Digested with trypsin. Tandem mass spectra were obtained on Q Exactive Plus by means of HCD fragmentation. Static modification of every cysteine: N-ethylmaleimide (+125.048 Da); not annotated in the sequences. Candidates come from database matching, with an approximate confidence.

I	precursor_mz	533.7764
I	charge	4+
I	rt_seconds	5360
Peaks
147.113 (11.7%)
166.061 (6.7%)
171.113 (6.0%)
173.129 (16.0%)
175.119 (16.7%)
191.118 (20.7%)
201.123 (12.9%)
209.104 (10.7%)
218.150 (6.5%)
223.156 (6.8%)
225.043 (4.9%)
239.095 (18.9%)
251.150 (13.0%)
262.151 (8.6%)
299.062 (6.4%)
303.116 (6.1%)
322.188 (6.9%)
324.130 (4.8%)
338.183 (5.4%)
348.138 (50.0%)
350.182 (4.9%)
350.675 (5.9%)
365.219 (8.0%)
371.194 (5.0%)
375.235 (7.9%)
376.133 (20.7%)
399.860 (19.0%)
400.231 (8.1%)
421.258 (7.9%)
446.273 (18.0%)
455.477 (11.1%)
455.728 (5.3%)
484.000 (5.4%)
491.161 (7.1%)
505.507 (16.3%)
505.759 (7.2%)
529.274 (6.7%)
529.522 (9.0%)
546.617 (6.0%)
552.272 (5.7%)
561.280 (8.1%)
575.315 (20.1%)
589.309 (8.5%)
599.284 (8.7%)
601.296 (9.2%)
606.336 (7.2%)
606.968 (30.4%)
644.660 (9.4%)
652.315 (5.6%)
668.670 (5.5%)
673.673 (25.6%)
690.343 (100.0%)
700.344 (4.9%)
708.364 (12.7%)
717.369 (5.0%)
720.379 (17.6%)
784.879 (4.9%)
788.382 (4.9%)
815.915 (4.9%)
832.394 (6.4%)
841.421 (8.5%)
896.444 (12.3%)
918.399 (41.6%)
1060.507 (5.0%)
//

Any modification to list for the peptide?
Modifications to report: none.

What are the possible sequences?
LSLHLENKHDIDQSHFAK
Probability: 99%
Competing matches: none

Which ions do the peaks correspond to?
y1: 147.113
a2: 173.129
b2: 201.123
y2: 218.150
int(SLH): 338.183
y6-H2O²⁺: 350.182
y6-NH3²⁺: 350.675
y3: 365.219
y10³⁺: 399.860
y15⁴⁺: 455.477
y15⁴⁺ iso1: 455.728
y17⁴⁺: 505.507
y17⁴⁺ iso1: 505.759
p-H2O⁴⁺: 529.274
p-NH3⁴⁺: 529.522
y14³⁺: 561.280
y5: 589.309
y10²⁺: 599.284
y15³⁺: 606.968
y16³⁺: 644.660
y17³⁺: 673.673
y6-NH3: 700.344
b12²⁺: 708.364
y6: 717.369
y13²⁺: 784.879
b14²⁺: 815.915
y7: 832.394
y14²⁺: 841.421
y9: 1060.507